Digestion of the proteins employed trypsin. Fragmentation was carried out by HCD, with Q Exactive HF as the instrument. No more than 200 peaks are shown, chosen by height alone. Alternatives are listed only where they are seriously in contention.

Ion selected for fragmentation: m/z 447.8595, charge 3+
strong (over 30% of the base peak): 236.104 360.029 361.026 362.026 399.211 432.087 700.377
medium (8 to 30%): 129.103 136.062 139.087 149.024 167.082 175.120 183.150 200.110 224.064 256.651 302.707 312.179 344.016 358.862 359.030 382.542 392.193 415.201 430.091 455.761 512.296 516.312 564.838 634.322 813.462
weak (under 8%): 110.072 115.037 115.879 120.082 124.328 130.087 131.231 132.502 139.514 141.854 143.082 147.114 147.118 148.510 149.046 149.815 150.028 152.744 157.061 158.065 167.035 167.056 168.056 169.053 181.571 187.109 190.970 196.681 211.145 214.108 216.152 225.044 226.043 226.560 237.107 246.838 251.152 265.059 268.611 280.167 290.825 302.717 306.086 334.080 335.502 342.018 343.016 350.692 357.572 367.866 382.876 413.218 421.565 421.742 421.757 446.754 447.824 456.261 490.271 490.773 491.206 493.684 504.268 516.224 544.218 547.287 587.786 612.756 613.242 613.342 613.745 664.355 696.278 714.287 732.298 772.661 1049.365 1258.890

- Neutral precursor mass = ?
  The calculation (m/z − 1.00728) × 3 returns 1340.557 Da.

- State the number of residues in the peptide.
  11 residues in total.

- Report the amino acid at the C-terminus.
  Arginine (R).

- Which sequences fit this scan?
  * S(+79.97)PS(+79.97)PISTLSHR (prob. 99%)

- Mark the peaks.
  110.072 → Imm-H
167.082 → b2-H3PO4+
175.120 → y1+
200.110 → y3++
256.651 → y4++
265.059 → b2+
312.179 → y2+
334.080 → b3-H3PO4+
350.692 → y6++
392.193 → y10+++
399.211 → y3+
415.201 → prec-H3PO4+++
455.761 → y8++
456.261 → y8++ isotope
490.271 → y9-H3PO4++
490.773 → y9-H3PO4++ isotope
512.296 → y4+
544.218 → b5-H3PO4+
587.786 → y10++
613.342 → y5+
700.377 → y6+
732.298 → b7-H3PO4+
813.462 → y7+